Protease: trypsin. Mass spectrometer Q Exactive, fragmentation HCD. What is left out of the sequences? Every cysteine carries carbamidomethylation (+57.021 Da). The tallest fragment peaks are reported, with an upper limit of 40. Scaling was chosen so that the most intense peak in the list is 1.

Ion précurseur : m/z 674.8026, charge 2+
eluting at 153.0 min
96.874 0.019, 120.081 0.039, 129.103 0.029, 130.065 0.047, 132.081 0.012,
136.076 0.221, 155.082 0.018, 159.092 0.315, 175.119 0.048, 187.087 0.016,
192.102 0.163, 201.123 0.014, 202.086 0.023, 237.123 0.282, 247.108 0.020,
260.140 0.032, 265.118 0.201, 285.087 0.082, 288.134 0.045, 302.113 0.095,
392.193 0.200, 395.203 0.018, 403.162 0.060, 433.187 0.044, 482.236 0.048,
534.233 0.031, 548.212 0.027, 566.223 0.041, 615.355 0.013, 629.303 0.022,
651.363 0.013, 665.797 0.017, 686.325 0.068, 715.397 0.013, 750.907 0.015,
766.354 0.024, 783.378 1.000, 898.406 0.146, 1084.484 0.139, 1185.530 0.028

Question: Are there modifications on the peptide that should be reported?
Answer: No modification to report.

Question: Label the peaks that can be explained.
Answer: y1 = 175.119, y3 = 395.203, y4 = 482.236, y5 = 629.303, y6 = 686.325, y7 = 783.378, y7++ = 392.193, y8 = 898.406, y9 = 1084.484, y10 = 1185.530, b2 = 265.118, b4 = 566.223, y7-NH3 = 766.354, y9-NH3++ = 534.233, b2-H2O = 247.108, b3-H2O = 433.187, b4-H2O = 548.212, a2 = 237.123, precursor-H2O++ = 665.797, int PG = 155.082, int TW-CO = 260.140, int TW = 288.134, int WD = 302.113, int TWD = 403.162, immonium F = 120.081, immonium Y = 136.076, immonium W = 159.092

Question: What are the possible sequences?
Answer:
1. YTWDPGFSGYR 0.99

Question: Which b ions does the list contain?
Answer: b2 and b4.

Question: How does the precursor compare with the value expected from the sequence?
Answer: A theoretical m/z of 674.8015 puts the error at +1.7 ppm.

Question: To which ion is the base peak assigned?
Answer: For m/z 783.378, the assignment is y7: the last 7 residues (PGFSGYR), charge 1+.